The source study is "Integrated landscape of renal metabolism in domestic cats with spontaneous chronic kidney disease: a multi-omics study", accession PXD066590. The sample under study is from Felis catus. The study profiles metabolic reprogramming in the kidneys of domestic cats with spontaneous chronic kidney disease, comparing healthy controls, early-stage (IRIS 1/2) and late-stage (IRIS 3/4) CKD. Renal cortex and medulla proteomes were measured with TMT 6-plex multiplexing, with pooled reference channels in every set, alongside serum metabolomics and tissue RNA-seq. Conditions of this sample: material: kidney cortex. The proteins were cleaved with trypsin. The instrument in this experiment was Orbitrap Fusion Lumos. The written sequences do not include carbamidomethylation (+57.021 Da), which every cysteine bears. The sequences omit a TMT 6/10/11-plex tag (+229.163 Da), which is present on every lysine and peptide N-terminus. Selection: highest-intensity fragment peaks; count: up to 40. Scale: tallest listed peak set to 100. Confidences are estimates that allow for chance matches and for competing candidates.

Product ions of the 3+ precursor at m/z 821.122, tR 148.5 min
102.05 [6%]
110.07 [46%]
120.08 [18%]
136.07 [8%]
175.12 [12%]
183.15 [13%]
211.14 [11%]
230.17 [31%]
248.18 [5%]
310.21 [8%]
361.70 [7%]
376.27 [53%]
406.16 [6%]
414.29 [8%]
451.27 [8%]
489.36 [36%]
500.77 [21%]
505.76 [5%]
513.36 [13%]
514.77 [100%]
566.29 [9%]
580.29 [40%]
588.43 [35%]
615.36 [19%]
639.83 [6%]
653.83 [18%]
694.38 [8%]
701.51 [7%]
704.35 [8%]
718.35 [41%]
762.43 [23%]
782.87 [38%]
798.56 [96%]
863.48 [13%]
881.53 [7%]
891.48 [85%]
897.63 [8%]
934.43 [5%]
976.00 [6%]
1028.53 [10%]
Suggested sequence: GNITFEHMFEEVPIVIK [0.99]
Modified residues: only the fixed ones
Molecular formula: C109[13C]8H183N23[15N]2O30S
Theoretical neutral mass: 2460.3492 Da
Matched intensity: 85%
Cleavages seen: 13 of 16
Protein: Eukaryotic translation initiation factor 3 subunit H (EIF3H, A0ABI7XPR8)
Residues: 190-206
Organism: Felis catus
Peaks accounted for:
102.05 [6%] Imm-E
110.07 [46%] Imm-H
120.08 [18%] Imm-F
136.07 [8%] ?
175.12 [12%] ?
183.15 [13%] internal PI-CO
211.14 [11%] internal PI
230.17 [31%] cleaved tag
248.18 [5%] ?
310.21 [8%] internal VPI
361.70 [7%] ?
376.27 [53%] y(1)
406.16 [6%] internal FEE
414.29 [8%] ?
451.27 [8%] ?
489.36 [36%] y(2)
500.77 [21%] ?
505.76 [5%] b(7)-H2O++
513.36 [13%] ?
514.77 [100%] b(7)++
566.29 [9%] ?
580.29 [40%] b(8)++
588.43 [35%] y(3)
615.36 [19%] b(4)
639.83 [6%] ?
653.83 [18%] b(9)++
694.38 [8%] ?
701.51 [7%] y(4)
704.35 [8%] ?
718.35 [41%] b(10)++
762.43 [23%] b(5)
782.87 [38%] b(11)++
798.56 [96%] y(5)
863.48 [13%] a(6)
881.53 [7%] ?
891.48 [85%] b(6)
897.63 [8%] y(6)
934.43 [5%] ?
976.00 [6%] ?
1028.53 [10%] b(7)